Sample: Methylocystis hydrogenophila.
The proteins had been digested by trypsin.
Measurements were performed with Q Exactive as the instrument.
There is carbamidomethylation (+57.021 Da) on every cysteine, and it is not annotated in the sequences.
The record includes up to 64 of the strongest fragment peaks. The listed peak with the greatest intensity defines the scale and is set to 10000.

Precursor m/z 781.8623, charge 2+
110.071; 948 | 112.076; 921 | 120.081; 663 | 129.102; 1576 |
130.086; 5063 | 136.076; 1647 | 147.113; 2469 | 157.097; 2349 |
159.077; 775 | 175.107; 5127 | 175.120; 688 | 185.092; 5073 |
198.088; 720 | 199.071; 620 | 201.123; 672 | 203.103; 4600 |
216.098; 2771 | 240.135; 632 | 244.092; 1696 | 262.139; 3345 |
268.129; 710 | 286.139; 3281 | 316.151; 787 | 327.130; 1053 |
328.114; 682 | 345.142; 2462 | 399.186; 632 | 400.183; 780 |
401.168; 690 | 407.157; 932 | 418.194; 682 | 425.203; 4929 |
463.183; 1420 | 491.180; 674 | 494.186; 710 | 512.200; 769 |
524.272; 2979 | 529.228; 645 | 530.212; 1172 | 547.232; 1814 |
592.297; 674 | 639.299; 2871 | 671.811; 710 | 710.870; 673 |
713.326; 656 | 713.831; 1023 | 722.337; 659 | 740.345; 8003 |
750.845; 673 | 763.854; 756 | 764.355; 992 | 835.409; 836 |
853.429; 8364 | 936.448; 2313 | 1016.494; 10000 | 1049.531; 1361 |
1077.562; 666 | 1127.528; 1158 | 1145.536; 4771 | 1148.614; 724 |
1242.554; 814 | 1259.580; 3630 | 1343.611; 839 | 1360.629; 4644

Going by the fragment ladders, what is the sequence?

The precursor m/z of 781.8623 at charge 2+ translates to a neutral mass of 1561.710 Da.

y series read C-terminus first; origin at water plus a proton (19.018):
y1 147.113: +128.095 = K
y2 262.139: +115.026 = D
y3 425.203: +163.064 = Y
y4 524.272: +99.069 = V
y5 639.299: +115.027 = D
y6 740.345: +101.046 = T
y7 853.429: +113.084 = L/I
y8 1016.494: +163.065 = Y
y9 1145.536: +129.042 = E
y10 1259.580: +114.044 = N
y11 1360.629: +101.049 = T
Whole peptide (MH+) minus the last y ion: 202.09 = tentatively A + M, or T + T, order unknown

Beginning at a proton (1.007), read the b ions from the N-terminus:
b2 203.103: +202.096 = tentatively A + M, or T + T, order unknown
b4 418.194: +215.091 = tentatively N + T, or Q + S, order unknown
b5 547.232: +129.038 = E

What the steps support is (202.096 Da)TNEYLTDVYDK; they leave the rest open. I and L are not distinguished.

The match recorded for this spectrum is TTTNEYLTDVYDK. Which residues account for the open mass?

202.096 Da is TT, whose residues add up to 202.095.
The whole peptide comes to 1561.715 Da, against 1561.710 measured.

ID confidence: very strong
Peaks accounted for: y8 1016.494, y7 853.429, y6 740.345, a2 175.107, b2-18 185.092, y1-17 130.086, y3 425.203, y9 1145.536, y11 1360.629, b2 203.103, y10 1259.580, y2 262.139, b3-18 286.139, y4 524.272, y5 639.299, int TN 216.098, y1 147.113, int TNE 345.142, b5 547.232, int NE 244.092, immonium Y 136.076, y1-18 129.102, b5-17 530.212, y9-18 1127.528, int TNE-18 327.130, int NEY 407.157, y11-17 1343.611, y10-17 1242.554, int TDV 316.151, b4-18 400.183, int TN-18 198.088, y11-18^2 671.811, b4-17 401.168, b4 418.194, y6-18 722.337, b5-18 529.228